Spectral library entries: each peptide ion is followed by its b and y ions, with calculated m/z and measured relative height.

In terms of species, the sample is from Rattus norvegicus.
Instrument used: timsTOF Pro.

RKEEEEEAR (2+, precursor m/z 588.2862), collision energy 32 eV
246.156 52 y2
375.199 38 y3
504.241 13 y4
633.284 33 y5
672.331 30 b5
762.326 56 y6
801.374 41 b6
891.369 23 y7
930.416 100 b7
1001.453 47 b8
1019.464 35 y8

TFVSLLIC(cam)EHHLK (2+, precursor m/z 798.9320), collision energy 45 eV
249.123 60 b2
260.197 40 y2
397.256 92 y3
435.224 36 b4
534.315 37 y4
548.308 69 b5
661.392 50 b6
663.357 48 y5
774.476 27 b7
823.388 14 y6
936.472 100 y7
1049.556 67 y8
1162.640 46 y9
1249.672 32 y10
1337.667 16 b11
1348.741 29 y11
1495.809 6 y12

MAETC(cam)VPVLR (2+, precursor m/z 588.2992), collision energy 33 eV
203.085 11 b2
288.203 25 y2
332.127 26 b3
387.271 17 y3
433.175 16 b4
484.324 100 y4
583.393 47 y5
593.206 19 b5
692.274 7 b6
743.423 68 y6
789.327 8 b7
844.471 77 y7
888.395 8 b8
973.514 45 y8
1001.479 8 b9
1044.551 26 y9

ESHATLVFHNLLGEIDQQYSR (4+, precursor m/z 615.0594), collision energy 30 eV
262.151 60 y2
398.683 69 y6++
425.214 95 y3
511.756 41 b9++
526.226 29 b5
553.273 84 y4
568.778 100 b10++
625.320 51 b11++
681.331 44 y5
681.862 60 b12++
710.373 50 b13++
738.378 53 b7
774.894 88 b14++
796.358 50 y6
831.436 45 b15++
1095.506 34 y9
1249.632 26 b11

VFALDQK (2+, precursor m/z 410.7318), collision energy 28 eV
247.144 15 b2
275.171 44 y2
318.181 18 b3
390.198 48 y3
503.282 48 y4
574.320 100 y5
721.388 75 y6